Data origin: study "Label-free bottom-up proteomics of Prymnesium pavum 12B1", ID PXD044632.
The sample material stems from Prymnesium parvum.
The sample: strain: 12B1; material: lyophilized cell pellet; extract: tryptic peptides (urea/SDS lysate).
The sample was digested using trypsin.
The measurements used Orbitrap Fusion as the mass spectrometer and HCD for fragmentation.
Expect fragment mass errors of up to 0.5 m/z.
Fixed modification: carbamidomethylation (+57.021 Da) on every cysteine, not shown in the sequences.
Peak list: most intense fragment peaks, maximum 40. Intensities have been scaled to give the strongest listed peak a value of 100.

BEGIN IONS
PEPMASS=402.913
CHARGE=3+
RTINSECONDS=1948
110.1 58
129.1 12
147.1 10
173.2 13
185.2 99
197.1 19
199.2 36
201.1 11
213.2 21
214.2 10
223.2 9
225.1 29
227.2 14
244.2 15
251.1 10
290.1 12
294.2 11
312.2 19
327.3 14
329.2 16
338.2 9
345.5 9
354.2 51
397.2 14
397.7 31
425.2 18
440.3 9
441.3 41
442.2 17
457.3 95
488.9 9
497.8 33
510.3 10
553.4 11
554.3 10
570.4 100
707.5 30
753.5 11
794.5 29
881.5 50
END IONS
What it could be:
* VLLSSHLGRPK (very high, 99%)
Intensity explained: 71%
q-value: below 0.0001
Order not shown by the fragments: V1-L2, G8-R9
Marked peaks:
y5 570.4
a2 185.2
y4 457.3
imm H 110.1
y6^2 354.2
y8 881.5
y8^2 441.3
y9^2 497.8
y7^2 397.7
y6 707.5
y7 794.5
b2 213.2
y2 244.2
y2-17 227.2
precursor-18^3 397.2
y1-18 129.1
y1 147.1
b5^2 251.1
y9-18^2 488.9
y4-17 440.3